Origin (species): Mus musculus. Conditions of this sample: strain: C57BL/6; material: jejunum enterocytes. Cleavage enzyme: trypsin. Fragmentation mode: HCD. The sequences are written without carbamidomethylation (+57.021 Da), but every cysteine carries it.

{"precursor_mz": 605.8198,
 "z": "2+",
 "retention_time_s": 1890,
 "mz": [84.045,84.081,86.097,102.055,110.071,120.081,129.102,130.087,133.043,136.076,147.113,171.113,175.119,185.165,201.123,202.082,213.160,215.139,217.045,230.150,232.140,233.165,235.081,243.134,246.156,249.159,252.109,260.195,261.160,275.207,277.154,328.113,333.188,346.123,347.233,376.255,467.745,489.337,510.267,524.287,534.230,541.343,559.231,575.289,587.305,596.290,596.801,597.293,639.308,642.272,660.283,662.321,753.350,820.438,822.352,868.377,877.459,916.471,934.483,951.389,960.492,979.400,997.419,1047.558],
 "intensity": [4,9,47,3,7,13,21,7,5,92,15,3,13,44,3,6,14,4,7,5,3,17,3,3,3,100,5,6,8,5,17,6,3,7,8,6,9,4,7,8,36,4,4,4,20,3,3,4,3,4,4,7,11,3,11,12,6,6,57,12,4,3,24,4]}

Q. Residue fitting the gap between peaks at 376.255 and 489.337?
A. The observed gap, 113.082, agrees with the residue mass of leucine or isoleucine (L/I), 113.084.

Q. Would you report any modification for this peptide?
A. No modification to report.

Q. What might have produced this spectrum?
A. YLGGTDDLTKK 0.99

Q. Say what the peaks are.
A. 84.081 [immonium K-17], 86.097 [immonium L/I], 129.102 [y_1-18], 130.087 [y_1-17], 136.076 [immonium Y], 147.113 [y_1], 171.113 [internal-LG], 215.139 [internal-LT], 230.150 [internal-TK], 249.159 [a_2], 275.207 [y_2], 277.154 [b_2], 376.255 [y_3], 467.745 [y_9^2+], 489.337 [y_4], 524.287 [y_10^2+], 820.438 [y_7], 877.459 [y_8], 916.471 [y_9-18], 934.483 [y_9], 1047.558 [y_10]
Apparently also in the isolation window: VIEDNEYTAR (2+), giving 175.119 [y_1], 213.160 [b_2], 246.156 [y_2], 510.267 [y_4], 639.308 [y_5], 753.350 [y_6], 868.377 [y_7], 997.419 [y_8]